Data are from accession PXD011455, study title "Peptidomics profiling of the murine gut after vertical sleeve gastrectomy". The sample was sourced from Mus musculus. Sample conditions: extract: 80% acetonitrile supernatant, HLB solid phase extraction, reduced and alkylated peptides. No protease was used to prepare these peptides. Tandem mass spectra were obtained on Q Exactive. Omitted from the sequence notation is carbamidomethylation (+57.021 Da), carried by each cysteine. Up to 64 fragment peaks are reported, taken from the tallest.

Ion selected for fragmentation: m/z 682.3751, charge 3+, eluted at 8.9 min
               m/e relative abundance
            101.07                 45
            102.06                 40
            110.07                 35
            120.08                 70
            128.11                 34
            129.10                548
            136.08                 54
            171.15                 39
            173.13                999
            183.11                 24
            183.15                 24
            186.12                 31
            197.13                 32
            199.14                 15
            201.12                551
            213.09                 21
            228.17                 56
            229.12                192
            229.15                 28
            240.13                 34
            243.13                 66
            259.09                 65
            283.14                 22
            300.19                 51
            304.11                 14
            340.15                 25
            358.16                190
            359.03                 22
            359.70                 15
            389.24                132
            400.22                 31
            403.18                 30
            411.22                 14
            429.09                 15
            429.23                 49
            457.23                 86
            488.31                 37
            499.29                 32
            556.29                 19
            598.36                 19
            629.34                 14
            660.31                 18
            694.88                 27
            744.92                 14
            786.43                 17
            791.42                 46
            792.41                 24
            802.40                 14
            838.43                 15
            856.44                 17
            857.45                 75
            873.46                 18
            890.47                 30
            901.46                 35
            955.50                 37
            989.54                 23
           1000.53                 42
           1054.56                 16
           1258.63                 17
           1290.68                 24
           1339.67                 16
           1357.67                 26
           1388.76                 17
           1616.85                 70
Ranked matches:
1) TVVEEVVDGKVVSSEVKEI: very strong, 99%
Mods: none
Calculated monoisotopic mass: 2044.0940 Da
Explained intensity: 67%
Source protein: Keratin, type I cytoskeletal 20 (Krt20, Q9D312)
Neutral mass: 2044.103 Da
Matched peaks:
- a2, 173.13
- b2, 201.12
- int(VE), 229.12
- int(VEE), 358.16
- y3, 389.24
- int(VVEE), 457.23
- y15, 1616.85
- y2-H2O, 243.13
- int(EE), 259.09
- int(KV), 228.17
- b3, 300.19
- b4, 429.23
- y7, 791.42
- Imm-E, 102.06
- int(VV-CO), 171.15
- y4, 488.31
- int(VDGK), 400.22
- int(GK), 186.12
- int(VSSE), 403.18
- y8, 890.47
- y13 2+, 694.88
- int(VEE-H2O), 340.15
- b2-H2O, 183.11
- y9, 989.54
- y16 2+, 873.46
- y13, 1388.76
- int(VV), 199.14
- b4-H2O, 411.22
- int(SSE), 304.11